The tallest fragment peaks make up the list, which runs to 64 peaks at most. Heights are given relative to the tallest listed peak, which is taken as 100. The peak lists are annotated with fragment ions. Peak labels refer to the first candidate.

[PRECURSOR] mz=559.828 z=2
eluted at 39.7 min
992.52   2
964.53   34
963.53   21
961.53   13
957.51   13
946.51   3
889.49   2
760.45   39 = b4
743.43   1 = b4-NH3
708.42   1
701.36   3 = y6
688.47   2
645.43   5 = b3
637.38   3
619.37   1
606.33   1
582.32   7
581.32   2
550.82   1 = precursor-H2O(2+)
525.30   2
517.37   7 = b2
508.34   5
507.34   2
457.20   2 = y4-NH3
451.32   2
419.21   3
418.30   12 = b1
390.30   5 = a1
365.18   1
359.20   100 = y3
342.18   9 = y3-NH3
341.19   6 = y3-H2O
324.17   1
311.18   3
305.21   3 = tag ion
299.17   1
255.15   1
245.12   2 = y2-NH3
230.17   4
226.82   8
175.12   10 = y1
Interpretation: [TMTpro]-IVQDPSR (prob. 95%)
Formula: C42[13C]7H84N12[15N]2O15
Calculated mass: 1117.6416 Da
Share of listed intensity explained: 60%
Order not fixed by the main ion series: P5-S6

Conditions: The peptides come from proteins digested with trypsin. Measurements were performed with Orbitrap Fusion Lumos as the instrument.